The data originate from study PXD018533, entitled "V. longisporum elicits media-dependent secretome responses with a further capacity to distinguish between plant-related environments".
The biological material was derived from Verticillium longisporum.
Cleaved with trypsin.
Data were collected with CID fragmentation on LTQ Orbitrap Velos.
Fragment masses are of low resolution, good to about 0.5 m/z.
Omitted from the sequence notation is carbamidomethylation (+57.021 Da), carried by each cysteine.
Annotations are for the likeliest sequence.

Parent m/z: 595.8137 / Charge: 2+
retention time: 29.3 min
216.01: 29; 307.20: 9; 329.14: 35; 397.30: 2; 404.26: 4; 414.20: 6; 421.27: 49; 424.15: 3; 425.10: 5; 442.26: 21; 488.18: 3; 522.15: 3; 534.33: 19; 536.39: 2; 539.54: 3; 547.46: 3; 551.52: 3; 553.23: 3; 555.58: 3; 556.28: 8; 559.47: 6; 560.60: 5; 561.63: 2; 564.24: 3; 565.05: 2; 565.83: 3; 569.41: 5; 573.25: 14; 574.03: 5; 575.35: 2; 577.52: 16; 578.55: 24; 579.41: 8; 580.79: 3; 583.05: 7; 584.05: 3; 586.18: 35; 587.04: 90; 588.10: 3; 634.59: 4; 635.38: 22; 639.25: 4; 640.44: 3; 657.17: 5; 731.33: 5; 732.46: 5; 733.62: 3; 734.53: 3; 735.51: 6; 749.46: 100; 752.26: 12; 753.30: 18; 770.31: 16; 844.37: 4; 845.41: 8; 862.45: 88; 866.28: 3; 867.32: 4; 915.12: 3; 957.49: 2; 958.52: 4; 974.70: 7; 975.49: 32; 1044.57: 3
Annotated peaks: 216.01 (b2) | 307.20 (y2) | 329.14 (b3) | 404.26 (y3-17) | 414.20 (a4) | 421.27 (y3) | 424.15 (b4-18) | 425.10 (b4-17) | 442.26 (b4) | 534.33 (y4) | 556.28 (b5) | 587.04 (precursor-18^2) | 635.38 (y5) | 639.25 (b6-18) | 731.33 (y6-18) | 749.46 (y6) | 752.26 (b7-18) | 753.30 (b7-17) | 770.31 (b7) | 844.37 (y7-18) | 845.41 (y7-17) | 862.45 (y7) | 957.49 (y8-18) | 958.52 (y8-17) | 975.49 (y8) | 1044.57 (b9)
Proposed peptide: TNIINTINCK
Estimated confidence: 99%
Modifications: only the fixed ones | Formula: C49H87N15O17S | Precursor error: +0.3 ppm | Share of listed intensity explained: 73% | Peptide ends: one end was not made by the enzyme